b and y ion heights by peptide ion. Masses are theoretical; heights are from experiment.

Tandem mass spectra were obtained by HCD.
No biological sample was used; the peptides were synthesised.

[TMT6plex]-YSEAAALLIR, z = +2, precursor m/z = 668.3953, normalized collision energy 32
m/z 175.119 (1000) y1; m/z 288.203 (70) y2; m/z 393.234 (360) b1; m/z 401.287 (50) y3; m/z 480.266 (110) b2; m/z 514.371 (30) y4
m/z 585.408 (50) y5; m/z 609.308 (220) b3; m/z 656.445 (80) y6; m/z 680.345 (150) b4; m/z 727.482 (280) y7; m/z 751.382 (250) b5
m/z 822.419 (640) b6; m/z 856.525 (110) y8; m/z 935.504 (560) b7; m/z 943.557 (420) y9; m/z 1048.588 (340) b8; m/z 1161.672 (150) b9

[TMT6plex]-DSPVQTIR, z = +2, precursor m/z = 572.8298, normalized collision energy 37
m/z 175.119 (720) y1; m/z 288.203 (80) y2; m/z 345.197 (520) b1; m/z 389.251 (50) y3; m/z 432.229 (330) b2; m/z 517.309 (60) y4
m/z 529.282 (40) b3; m/z 616.378 (20) y5; m/z 628.350 (620) b4; m/z 713.430 (300) y6; m/z 756.409 (450) b5; m/z 800.462 (1000) y7
m/z 857.457 (370) b6; m/z 970.541 (140) b7

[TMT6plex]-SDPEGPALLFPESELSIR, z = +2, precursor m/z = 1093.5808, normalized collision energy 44
m/z 175.119 (280) y1; m/z 288.203 (50) y2; m/z 317.202 (250) b1; m/z 375.235 (50) y3; m/z 432.229 (1000) b2; m/z 488.319 (160) y4
m/z 529.282 (50) b3; m/z 617.362 (30) y5; m/z 658.325 (140) b4; m/z 704.394 (110) y6; m/z 715.346 (190) b5; m/z 812.399 (30) b6
m/z 833.436 (10) y7; m/z 883.436 (190) b7; m/z 930.489 (130) y8; m/z 996.520 (100) b8; m/z 1077.557 (50) y9; m/z 1109.604 (30) b9
m/z 1190.642 (40) y10; m/z 1256.672 (20) b10; m/z 1303.726 (10) y11; m/z 1374.763 (10) y12; m/z 1471.816 (20) y13; m/z 1528.837 (50) y14
m/z 1754.932 (60) y16

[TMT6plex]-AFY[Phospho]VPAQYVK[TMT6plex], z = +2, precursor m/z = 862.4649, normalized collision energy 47
m/z 301.207 (950) b1; m/z 376.276 (480) y1; m/z 448.276 (1000) b2; m/z 475.344 (210) y2; m/z 638.407 (120) y3; m/z 691.305 (610) b3
m/z 766.466 (40) y4; m/z 790.374 (170) b4; m/z 837.503 (30) y5; m/z 934.556 (100) y6; m/z 958.464 (30) b6

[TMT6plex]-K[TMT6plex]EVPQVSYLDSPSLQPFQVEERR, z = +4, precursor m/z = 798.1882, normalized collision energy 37
m/z 166.114 (90) y2^2+; m/z 175.119 (230) y1; m/z 230.635 (60) y3^2+; m/z 294.218 (60) b1^2+; m/z 331.220 (120) y2; m/z 358.739 (1000) b2^2+
m/z 408.273 (640) b3^2+; m/z 408.720 (20) y6^2+; m/z 456.800 (130) b4^2+; m/z 460.263 (70) y3; m/z 520.829 (820) b5^2+; m/z 530.780 (200) y8^2+
m/z 570.363 (310) b6^2+; m/z 587.428 (50) b1; m/z 589.305 (30) y4; m/z 594.810 (30) y9^2+; m/z 613.879 (400) b7^2+; m/z 651.352 (30) y10^2+
m/z 688.374 (40) y5; m/z 694.868 (40) y11^2+; m/z 695.411 (210) b8^2+; m/z 716.471 (230) b2; m/z 743.394 (180) y12^2+; m/z 751.953 (100) b9^2+
m/z 786.910 (960) y13^2+; m/z 792.405 (20) y20^3+; m/z 809.466 (360) b10^2+; m/z 815.539 (270) b3; m/z 844.424 (170) y14^2+; m/z 852.982 (150) b11^2+
m/z 900.966 (130) y15^2+; m/z 945.025 (30) b13^2+; m/z 963.501 (10) y7; m/z 982.497 (90) y16^2+; m/z 1026.013 (200) y17^2+; m/z 1040.651 (70) b5
m/z 1060.553 (140) y8; m/z 1075.547 (120) y18^2+; m/z 1139.577 (20) y19^2+; m/z 1188.103 (160) y20^2+; m/z 1188.612 (230) y9; m/z 1226.751 (20) b7
m/z 1237.637 (20) y21^2+; m/z 1572.813 (10) y13

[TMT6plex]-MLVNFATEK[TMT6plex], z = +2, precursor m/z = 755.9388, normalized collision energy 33
m/z 361.211 (1000) b1; m/z 376.276 (620) y1; m/z 474.295 (840) b2; m/z 505.318 (180) y2; m/z 573.363 (470) b3; m/z 606.366 (240) y3
m/z 677.403 (240) y4; m/z 687.406 (240) b4; m/z 824.472 (140) y5; m/z 834.474 (130) b5; m/z 905.512 (110) b6; m/z 938.514 (280) y6
m/z 1006.559 (50) b7; m/z 1037.583 (170) y7; m/z 1135.602 (60) b8; m/z 1150.667 (120) y8